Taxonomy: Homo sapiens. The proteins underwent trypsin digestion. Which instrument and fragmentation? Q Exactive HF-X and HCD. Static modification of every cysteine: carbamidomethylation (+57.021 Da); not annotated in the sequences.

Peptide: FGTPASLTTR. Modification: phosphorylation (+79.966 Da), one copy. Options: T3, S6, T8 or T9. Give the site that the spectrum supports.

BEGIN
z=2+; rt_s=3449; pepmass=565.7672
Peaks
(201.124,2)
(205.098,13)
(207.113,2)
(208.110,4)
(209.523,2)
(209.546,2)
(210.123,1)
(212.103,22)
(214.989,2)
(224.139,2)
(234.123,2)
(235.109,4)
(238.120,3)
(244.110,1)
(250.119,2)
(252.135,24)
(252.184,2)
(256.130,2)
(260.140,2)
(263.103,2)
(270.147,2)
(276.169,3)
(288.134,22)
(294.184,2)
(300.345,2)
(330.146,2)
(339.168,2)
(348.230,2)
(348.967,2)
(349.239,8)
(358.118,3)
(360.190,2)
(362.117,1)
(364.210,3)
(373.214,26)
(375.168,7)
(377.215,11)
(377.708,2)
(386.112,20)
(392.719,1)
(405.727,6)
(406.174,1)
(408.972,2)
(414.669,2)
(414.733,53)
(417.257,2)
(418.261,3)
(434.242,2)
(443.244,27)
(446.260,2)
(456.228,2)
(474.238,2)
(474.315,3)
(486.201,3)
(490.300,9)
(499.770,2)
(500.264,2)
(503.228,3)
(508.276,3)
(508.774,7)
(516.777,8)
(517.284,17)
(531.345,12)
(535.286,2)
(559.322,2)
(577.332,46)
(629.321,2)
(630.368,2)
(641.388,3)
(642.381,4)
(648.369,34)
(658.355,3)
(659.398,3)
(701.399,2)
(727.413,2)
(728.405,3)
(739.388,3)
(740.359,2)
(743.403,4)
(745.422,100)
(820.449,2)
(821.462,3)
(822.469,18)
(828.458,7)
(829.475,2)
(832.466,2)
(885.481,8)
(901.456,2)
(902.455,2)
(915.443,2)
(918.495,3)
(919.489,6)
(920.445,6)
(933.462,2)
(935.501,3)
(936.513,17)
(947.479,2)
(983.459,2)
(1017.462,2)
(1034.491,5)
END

The fragment evidence, y5 at 577.332, y6 at 648.369 and y7 at 745.422, agrees with T3 but not with S6. When tested against y5 at 577.332, y6 at 648.369 and y7 at 745.422, the placement at T3 holds and the placement at T8 does not. Checked against y5 at 577.332, y6 at 648.369 and y7 at 745.422: T3 fits, no fit for T9. The site is T3, that is, FGT[Phospho]PASLTTR.

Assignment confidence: 99%
Annotation: 276.169 [y2], 377.215 [y3], 490.300 [y4], 577.332 [y5], 648.369 [y6], 745.422 [y7], 373.214 [y7 2+], 983.459 [y9], 205.098 [b2], 386.112 [b3], 360.190 [y3-NH3], 559.322 [y5-H2O], 727.413 [y7-H2O], 364.210 [y7-H2O 2+], 828.458 [y8-H3PO4], 414.733 [y8-H3PO4 2+], 885.481 [y9-H3PO4], 443.244 [y9-H3PO4 2+], 288.134 [b3-H3PO4], 456.228 [b5-H3PO4], 358.118 [a3], 516.777 [prec-H3PO4 2+], 201.124 [internal SL], 238.120 [internal PAS-H2O], 256.130 [internal PAS]